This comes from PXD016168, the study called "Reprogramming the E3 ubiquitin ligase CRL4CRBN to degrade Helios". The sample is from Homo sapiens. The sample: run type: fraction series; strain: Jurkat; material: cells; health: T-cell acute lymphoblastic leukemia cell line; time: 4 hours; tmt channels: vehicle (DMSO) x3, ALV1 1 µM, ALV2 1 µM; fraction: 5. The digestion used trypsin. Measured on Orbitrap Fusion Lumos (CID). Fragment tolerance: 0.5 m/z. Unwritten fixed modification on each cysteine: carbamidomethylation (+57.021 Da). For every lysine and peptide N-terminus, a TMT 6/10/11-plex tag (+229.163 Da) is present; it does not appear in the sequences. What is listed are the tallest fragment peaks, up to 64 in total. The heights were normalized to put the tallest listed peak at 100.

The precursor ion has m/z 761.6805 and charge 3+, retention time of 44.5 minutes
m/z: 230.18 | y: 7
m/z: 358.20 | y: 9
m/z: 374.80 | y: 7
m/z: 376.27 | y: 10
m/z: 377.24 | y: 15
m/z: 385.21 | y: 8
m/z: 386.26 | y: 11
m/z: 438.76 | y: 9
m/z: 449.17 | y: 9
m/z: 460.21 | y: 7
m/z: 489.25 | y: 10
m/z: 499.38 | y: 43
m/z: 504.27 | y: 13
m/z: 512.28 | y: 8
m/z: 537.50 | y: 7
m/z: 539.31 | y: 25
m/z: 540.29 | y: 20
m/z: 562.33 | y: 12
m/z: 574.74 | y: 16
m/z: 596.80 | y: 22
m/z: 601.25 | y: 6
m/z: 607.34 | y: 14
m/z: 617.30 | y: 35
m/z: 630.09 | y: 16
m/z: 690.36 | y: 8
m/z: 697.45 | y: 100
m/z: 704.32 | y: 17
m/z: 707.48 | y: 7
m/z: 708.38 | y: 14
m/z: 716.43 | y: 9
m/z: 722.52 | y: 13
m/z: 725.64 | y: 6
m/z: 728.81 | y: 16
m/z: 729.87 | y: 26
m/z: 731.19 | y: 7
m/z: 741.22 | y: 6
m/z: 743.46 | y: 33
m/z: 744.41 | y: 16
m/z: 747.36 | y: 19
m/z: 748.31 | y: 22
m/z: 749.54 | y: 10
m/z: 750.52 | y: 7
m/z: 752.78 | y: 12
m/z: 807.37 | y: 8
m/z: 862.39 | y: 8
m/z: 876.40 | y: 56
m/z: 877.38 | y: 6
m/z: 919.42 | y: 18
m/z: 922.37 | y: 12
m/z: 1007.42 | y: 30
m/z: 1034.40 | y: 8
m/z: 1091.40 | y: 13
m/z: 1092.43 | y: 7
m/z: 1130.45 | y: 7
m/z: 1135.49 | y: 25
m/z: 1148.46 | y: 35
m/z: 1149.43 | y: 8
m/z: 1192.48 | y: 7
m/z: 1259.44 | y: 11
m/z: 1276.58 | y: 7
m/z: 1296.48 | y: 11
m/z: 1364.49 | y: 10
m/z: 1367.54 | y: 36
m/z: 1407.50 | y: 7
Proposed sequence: QMQMQMQGGDGDGGALGHHV
Confidence: 99%
Lower-ranked matches: none
Modified residues: only the fixed ones
Elemental formula: C89[13C]4H148N29[15N]O31S3
Error: +0.1 ppm
Share of listed intensity explained: 45%
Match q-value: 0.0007
Taxon: Homo sapiens
Neutral mass: 2282.020 Da
Termini: one end was not made by the enzyme
Peak annotations:
876.40  b5
617.30  b3
1148.46  y13
1007.42  b6
1135.49  b7
596.80  b8 2+
748.31  b4
747.36  y8
919.42  y10
704.32  y15 2+
574.74  y13 2+
504.27  b6 2+
1091.40  y12
562.33  y5
1364.49  b10
489.25  b2
449.17  y4
358.20  b1
438.76  b5 2+
690.36  y7
862.39  y9
1149.43  y13 isotope
1034.40  y11
1192.48  b8
1092.43  y12 isotope
1276.58  y14
1407.50  y15
460.21  y10 2+
1130.45  y13-H2O
877.38  b5 isotope